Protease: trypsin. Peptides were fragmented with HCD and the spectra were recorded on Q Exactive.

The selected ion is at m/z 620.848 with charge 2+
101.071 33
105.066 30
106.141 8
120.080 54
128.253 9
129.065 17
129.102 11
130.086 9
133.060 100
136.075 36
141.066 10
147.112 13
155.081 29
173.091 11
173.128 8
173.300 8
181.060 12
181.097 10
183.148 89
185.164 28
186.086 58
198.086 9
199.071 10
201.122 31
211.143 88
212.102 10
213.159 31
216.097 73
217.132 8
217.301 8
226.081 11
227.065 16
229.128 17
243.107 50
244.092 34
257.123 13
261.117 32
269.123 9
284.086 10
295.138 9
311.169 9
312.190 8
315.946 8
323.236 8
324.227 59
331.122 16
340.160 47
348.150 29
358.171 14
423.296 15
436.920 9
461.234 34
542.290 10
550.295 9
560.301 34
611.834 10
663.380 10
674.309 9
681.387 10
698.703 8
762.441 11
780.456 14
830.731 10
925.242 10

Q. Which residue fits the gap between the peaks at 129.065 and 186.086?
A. The difference is 57.021, which corresponds to glycine (G), residue mass 57.021.

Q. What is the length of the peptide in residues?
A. Length: 13 residues.

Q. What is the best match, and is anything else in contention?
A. AGGATPIIVLSQN - 99%

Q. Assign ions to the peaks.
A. 101.071: a2, 129.065: b2, 133.060: y1, 186.086: b3, 229.128: a4, 243.107: y2-H2O, 244.092: y2-NH3, 257.123: b4, 261.117: y2, 312.190: internal TPI, 324.227: internal PII, 331.122: y3-NH3, 340.160: b5-H2O, 348.150: y3, 358.171: b5, 423.296: internal PIIV, 461.234: y4, 542.290: y5-H2O, 550.295: b7-H2O, 560.301: y5, 611.834: precursor-H2O++, 663.380: b8-H2O, 681.387: b8, 762.441: b9-H2O, 780.456: b9

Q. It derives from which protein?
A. T-complex protein 1 subunit gamma (bma-cct-3, A0A0K0IYP4), residues 4 to 16.

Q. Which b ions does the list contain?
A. b2, b3, b4, b5, b8 and b9.

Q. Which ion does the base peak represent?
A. The ion y1 gives the peak at m/z 133.060; it corresponds to the last residue (N), charge 1+.